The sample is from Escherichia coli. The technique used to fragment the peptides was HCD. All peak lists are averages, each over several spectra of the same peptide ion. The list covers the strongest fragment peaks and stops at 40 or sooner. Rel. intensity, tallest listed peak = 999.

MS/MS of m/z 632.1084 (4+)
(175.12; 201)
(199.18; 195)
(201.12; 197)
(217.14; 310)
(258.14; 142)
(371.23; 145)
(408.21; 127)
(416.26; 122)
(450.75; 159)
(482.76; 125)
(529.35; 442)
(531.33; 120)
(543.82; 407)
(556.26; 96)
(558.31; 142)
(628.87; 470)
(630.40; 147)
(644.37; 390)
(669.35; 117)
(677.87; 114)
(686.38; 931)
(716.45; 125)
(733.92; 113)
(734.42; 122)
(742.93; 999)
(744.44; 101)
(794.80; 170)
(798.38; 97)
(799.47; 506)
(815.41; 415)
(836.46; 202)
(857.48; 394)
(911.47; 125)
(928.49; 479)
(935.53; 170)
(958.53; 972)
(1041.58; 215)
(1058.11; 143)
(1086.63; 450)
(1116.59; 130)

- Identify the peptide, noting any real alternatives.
  MKNALQELIIDGIKTNVDLQIR [secure, 99%]

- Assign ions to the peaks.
  175.12 y1, 408.21 b7 2+, 416.26 y3, 529.35 y4, 543.82 y9 2+, 558.31 b5, 628.87 y11 2+, 644.37 y5, 677.87 y12-NH3 2+, 733.92 y13-H2O 2+, 734.42 y13-NH3 2+, 742.93 y13 2+, 798.38 b7-NH3, 799.47 y14 2+, 815.41 b7, 857.48 y7, 911.47 b8-NH3, 928.49 b8, 958.53 y8, 1041.58 b9, 1086.63 y9

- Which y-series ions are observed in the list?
  y1, y3, y4, y5, y7, y8, y9, y11, y13 and y14.

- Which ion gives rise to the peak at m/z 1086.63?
  Assignment for m/z 1086.63: y9, i.e. the last 9 residues (KTNVDLQIR), charge 1+.